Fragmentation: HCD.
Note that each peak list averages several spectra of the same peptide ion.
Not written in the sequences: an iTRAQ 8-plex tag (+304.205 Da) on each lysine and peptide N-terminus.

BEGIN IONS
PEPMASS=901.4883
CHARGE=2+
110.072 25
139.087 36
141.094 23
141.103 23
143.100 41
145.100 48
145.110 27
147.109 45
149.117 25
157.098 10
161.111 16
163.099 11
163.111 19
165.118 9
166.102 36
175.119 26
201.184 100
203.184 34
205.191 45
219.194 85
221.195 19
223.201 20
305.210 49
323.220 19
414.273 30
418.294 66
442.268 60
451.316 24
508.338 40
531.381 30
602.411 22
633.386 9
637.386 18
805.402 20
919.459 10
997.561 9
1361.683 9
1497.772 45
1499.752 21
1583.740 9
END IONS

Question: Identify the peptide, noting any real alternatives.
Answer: HTFDNFVEGK
Estimated confidence: 0.99

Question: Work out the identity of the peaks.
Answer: 451.32 = y_1, 508.34 = y_2, 637.39 = y_3, 997.56 = y_6, 442.27 = b_1, 805.40 = b_4, 919.46 = b_5, 414.27 = a_1, 110.07 = H immonium, 305.21 = intact tag

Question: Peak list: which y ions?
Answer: y1, y2, y3 and y6.

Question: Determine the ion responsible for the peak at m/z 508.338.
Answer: It is y_2 at m/z 508.338: the last 2 residues (GK), charge 1+.

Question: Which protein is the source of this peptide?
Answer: Chromosomal replication initiator protein DnaA (dnaA, P03004), residues 136 to 145.

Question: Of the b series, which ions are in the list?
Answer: b1, b4 and b5.